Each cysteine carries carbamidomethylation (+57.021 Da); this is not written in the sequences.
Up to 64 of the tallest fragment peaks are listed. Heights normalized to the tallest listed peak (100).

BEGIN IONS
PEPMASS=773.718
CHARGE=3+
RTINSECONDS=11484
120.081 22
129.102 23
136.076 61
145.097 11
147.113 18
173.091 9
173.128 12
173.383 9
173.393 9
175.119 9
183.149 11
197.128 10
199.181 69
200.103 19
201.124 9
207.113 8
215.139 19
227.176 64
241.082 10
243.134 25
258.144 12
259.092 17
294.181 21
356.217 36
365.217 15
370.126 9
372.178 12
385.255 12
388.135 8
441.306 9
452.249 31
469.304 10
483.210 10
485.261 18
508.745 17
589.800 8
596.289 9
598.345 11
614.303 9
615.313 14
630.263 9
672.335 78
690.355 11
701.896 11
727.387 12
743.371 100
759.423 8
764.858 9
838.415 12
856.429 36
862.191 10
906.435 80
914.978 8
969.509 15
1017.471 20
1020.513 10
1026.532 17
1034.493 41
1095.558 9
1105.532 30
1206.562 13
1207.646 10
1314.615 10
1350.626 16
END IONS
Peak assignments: 147.113 y1 +K; 294.181 y2 +F; 365.217 y3 +A; 452.249 y4 +S; 615.313 y5 +Y; 672.335 y6 +G; 743.371 y7 +A; 906.435 y8 +Y; 1034.493 y9 +Q; 1105.532 y10 +A; 1350.626 y13 +GST; 227.176 b2 +LL; 356.217 b3 +E; 469.304 b4 +I; 598.345 b5 +E; 727.387 b6 +E; 856.429 b7 +E; 969.509 b8 +L; 1026.532 b9 +G; 129.102 y1-H2O; 1017.471 y9-NH3; 508.745 y9-H2O(2+); 838.415 b7-H2O; 1095.558 b10-H2O; 199.181 a2; 441.306 a4; 145.097 TA-CO internal; 173.091 TA internal; 200.103 AQ internal; 215.139 LE-CO internal; 241.082 EE-H2O internal; 243.134 LE internal; 258.144 LGS internal; 259.092 EE internal; 370.126 EEE-H2O internal; 372.178 EIE internal; 388.135 EEE internal; 485.261 LEIE internal; 120.081 Imm-F; 136.076 Imm-Y
Leading candidate: LLEIEEELGSTAQYAGYSAFK (confidence 0.99)
PTMs: none | Chemical formula: C105H159N23O36 | Share of listed intensity explained: 82% | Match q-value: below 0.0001 | Precursor neutral mass: 2318.132 Da

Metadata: Sample details: organism: human gut microbiota; material: fecal microbes (stool). Protease: trypsin. Instrument used: Orbitrap Fusion. Fragmentation used: HCD.